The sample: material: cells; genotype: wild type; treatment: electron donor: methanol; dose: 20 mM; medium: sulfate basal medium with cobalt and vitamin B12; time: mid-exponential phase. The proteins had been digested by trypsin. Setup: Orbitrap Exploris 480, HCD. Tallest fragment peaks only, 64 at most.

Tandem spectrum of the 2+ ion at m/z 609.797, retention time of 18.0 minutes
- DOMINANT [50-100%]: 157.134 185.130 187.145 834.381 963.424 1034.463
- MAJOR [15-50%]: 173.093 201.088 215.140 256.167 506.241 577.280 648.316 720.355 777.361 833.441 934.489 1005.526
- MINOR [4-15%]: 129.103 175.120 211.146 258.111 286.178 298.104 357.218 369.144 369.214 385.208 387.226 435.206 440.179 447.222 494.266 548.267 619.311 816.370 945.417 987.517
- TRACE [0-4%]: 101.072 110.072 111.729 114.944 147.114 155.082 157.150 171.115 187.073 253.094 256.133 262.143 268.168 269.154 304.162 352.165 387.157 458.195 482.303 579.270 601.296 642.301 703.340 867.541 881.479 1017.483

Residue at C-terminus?
Arginine, R.

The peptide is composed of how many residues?
12 residues in total.

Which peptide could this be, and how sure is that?
ALAEGEAAAMER [99%]

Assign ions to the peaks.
{"834.381": "y8", "1034.463": "y10", "185.130": "b2", "157.134": "a2", "963.424": "y9", "648.316": "y6", "577.280": "y5", "201.088": "int AE", "256.167": "b3", "506.241": "y4", "777.361": "y7", "173.093": "int AE-CO", "258.111": "int AEG", "175.120": "y1", "435.206": "y3", "945.417": "y9-H2O", "816.370": "y8-H2O", "357.218": "a4", "385.208": "b4", "304.162": "y2", "187.073": "int EG"}
Probably co-isolated: TLATLTATGQDK [z=2] - y1 147.114, b2 215.140, y2 262.143, b3 286.178, b4 387.226, y4 447.222, y5 548.267, y6 619.311, y7 720.355, y8 833.441, y9 934.489, y10 1005.526